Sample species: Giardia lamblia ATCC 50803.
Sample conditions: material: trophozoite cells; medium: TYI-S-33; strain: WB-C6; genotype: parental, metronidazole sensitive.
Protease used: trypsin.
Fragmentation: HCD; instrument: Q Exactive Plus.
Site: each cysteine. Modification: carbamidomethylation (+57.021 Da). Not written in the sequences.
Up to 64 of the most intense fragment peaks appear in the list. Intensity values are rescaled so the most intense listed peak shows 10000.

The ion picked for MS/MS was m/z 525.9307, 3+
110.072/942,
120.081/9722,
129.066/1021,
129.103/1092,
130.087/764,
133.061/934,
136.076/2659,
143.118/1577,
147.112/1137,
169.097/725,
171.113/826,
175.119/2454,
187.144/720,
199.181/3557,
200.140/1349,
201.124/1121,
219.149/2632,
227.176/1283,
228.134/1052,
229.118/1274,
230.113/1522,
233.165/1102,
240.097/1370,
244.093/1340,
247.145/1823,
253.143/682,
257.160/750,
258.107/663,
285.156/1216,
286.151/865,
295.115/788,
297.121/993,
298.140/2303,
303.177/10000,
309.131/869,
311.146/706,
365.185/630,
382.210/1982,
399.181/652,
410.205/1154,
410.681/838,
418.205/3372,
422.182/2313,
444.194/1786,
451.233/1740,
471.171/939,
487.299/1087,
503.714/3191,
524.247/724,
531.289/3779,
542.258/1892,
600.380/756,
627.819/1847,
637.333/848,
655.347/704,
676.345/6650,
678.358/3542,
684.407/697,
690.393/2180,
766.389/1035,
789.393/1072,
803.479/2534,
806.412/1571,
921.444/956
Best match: EQGINIDQFIDQR
Assignment confidence: 0.99
Modifications: none
Error: +0.9 ppm
Bonds covered: 9 of 12
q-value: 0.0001
From protein: Uncharacterized protein (GL50803_00113133, A8B6W4)
Residues: 177-189
Residues whose order the peaks leave open: E1-Q2, G3-N5
Fragment matches:
* 175.119 = y1
* 303.177 = y2
* 418.205 = y3
* 531.289 = y4
* 678.358 = y5
* 806.412 = y6
* 921.444 = y7
* 258.107 = b2
* 542.258 = b5
* 655.347 = b6
* 286.151 = y2-17
* 789.393 = y6-17
* 240.097 = b2-18
* 297.121 = b3-18
* 410.205 = b4-18
* 524.247 = b5-18
* 637.333 = b6-18
* 230.113 = a2
* 143.118 = internal GI-28
* 171.113 = internal GI
* 200.140 = internal IN-28
* 201.124 = internal ID-28
* 228.134 = internal IN
* 229.118 = internal ID
* 244.093 = internal DQ
* 285.156 = internal GIN
* 120.081 = F immonium